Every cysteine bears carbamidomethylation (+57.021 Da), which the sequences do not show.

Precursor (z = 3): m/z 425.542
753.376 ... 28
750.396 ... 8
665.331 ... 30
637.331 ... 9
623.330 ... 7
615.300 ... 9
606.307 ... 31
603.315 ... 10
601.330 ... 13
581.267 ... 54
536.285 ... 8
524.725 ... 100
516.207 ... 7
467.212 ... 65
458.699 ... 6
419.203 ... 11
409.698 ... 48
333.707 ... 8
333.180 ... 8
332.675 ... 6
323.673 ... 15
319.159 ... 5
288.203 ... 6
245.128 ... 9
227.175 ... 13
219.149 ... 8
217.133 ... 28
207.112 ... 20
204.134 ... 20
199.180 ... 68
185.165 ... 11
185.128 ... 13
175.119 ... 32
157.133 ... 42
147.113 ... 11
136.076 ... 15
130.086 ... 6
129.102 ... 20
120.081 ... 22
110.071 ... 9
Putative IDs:
* TGNPM(+15.99)NGIDALR - 0.60
Neutral mass: 1273.604 Da
Explained peaks: y1 175.119; y2 288.203; a3 245.128

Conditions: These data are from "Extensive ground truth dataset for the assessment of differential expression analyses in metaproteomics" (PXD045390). Protease for the digest: trypsin. Fragment spectra were generated by HCD and measured on Orbitrap Exploris 480.